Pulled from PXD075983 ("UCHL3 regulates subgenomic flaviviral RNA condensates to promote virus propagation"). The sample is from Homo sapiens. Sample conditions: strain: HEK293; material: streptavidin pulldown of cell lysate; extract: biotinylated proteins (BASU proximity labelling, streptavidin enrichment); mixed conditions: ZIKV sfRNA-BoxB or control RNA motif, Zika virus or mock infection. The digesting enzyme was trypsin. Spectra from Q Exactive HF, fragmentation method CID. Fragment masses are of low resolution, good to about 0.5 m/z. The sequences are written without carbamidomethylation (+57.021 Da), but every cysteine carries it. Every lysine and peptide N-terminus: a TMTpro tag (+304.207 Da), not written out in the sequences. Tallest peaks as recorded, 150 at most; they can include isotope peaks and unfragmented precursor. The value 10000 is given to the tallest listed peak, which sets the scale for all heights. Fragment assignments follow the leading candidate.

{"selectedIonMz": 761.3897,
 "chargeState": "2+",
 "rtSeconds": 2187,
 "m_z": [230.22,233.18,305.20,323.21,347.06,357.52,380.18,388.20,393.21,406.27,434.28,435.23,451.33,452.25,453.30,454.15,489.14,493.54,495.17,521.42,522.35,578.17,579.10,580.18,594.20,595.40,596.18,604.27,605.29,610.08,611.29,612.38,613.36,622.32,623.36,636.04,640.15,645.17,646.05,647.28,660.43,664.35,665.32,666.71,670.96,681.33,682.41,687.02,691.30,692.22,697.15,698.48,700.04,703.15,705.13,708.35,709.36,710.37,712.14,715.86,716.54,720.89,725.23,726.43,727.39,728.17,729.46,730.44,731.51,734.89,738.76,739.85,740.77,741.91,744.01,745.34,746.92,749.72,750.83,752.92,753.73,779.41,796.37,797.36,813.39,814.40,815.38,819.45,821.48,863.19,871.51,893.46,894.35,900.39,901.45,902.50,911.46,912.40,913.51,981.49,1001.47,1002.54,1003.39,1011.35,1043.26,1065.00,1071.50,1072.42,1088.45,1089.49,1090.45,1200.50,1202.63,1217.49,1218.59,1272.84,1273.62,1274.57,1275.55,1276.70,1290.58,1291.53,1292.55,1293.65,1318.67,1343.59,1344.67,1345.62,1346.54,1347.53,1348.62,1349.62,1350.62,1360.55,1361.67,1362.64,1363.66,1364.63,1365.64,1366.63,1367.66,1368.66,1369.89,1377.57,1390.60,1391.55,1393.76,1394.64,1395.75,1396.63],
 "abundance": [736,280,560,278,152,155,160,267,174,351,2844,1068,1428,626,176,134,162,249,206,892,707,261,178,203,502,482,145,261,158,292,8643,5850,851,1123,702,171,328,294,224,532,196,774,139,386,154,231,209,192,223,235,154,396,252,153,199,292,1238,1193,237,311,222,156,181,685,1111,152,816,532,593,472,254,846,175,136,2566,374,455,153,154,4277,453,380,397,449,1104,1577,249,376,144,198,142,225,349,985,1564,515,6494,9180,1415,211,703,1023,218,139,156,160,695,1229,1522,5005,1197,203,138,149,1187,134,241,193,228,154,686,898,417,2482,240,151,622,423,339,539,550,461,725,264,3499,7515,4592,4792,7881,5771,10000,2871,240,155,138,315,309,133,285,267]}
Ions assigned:
m/z 406.27: a1
m/z 434.28: b1
m/z 435.23: b1 isotope
m/z 451.33: y1
m/z 521.42: b2
m/z 604.27: b3-H2O
m/z 611.29: y2
m/z 622.32: b3
m/z 681.33: a4
m/z 691.30: b4-H2O
m/z 708.35: y3-H2O
m/z 709.36: b4
m/z 726.43: y3
m/z 813.39: y4
m/z 893.46: b6-H2O
m/z 900.39: y5
m/z 911.46: b6
m/z 1001.47: y6
m/z 1088.45: y7
Ranked matches:
1. ESTSSDCK (confidence 0.99)
PTMs: only the fixed ones | Elemental formula: C49[13C]14H106N12[15N]4O24S | Monoisotopic mass: 1520.7638 Da | Share of listed intensity explained: 20% | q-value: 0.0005 | From protein: Zinc finger protein 609 (ZNF609, O15014) | Organism: Homo sapiens | Measured neutral mass: 1520.765 Da | Order not fixed by the main ion series: none